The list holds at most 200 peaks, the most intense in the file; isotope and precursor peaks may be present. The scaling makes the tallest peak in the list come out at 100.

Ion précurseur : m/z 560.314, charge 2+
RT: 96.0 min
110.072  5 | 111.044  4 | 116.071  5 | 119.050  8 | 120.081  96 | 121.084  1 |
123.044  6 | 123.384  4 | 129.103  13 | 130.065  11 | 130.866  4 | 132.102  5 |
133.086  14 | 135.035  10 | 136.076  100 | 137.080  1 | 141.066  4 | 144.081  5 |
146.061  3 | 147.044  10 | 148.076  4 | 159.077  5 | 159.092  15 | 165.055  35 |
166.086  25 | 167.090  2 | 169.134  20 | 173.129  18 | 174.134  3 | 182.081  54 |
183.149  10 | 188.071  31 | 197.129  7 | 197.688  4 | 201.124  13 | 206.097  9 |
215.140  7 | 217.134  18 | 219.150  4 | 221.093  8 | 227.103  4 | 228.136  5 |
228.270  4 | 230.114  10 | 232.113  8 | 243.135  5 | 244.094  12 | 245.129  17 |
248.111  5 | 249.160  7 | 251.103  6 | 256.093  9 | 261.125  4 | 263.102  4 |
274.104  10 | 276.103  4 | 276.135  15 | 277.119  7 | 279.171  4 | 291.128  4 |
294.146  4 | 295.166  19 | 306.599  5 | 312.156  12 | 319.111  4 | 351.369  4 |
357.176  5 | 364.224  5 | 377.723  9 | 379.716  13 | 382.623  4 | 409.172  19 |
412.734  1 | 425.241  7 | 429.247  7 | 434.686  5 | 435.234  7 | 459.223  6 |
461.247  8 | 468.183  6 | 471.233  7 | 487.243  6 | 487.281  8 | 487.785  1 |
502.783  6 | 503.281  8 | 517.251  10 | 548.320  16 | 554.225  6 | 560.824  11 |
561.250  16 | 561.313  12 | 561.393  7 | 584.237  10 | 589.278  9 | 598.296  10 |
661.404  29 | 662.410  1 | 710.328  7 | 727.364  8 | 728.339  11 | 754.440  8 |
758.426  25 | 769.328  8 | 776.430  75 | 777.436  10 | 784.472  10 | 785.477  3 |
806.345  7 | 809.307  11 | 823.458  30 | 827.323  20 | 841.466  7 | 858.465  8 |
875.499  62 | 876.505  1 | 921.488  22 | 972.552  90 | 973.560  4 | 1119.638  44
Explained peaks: 116.071: y(1) +P; 435.234: y(3) +YR; 548.320: y(4) +I; 661.404: y(5) +L; 776.430: y(6) +D; 875.499: y(7) +V; 972.552: y(8) +P; 245.129: b(2) +FP; 459.223: b(4) +VD; 502.783: b(8) 2+; 758.426: y(6)-H2O; 379.716: y(6)-H2O 2+; 858.465: y(7)-NH3; 429.247: y(7)-H2O 2+; 217.134: a(2); 169.134: internal-PV-CO; 197.129: internal-PV; 312.156: internal-PVD; 425.241: internal-PVDL; 120.081: imm F; 136.076: imm Y; 121.084: imm F isotope; 137.080: imm Y isotope; 662.410: y(5) isotope; 777.436: y(6) isotope; 876.505: y(7) isotope; 973.560: y(8) isotope
First choice: FPVDLIYRP
Chance of being right: 99%
Formula: C55H82N12O13 | Matched intensity: 42% | Bonds covered: 7 of 8 | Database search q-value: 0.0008 | Source protein: CCR4-NOT transcription complex subunit 1 (CNOT1, A5YKK6) | Species: Homo sapiens | Neutral mass: 1118.613 Da | Residues the ladder does not order: Y7-R8

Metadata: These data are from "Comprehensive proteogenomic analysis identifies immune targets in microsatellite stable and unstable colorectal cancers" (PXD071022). Derived from Homo sapiens. Frozen tumour tissue was homogenised and lysed in CHAPS. MHC I complexes were immunoprecipitated with W6/32, eluted with acid and peptides desalted on C18 stage tips. Runs used a nanoLC Aurora 25 cm C18 column with a 106 min gradient on an Orbitrap Ascend in DDA mode. Digestion enzyme: none used. For these measurements the instrument was Orbitrap Ascend.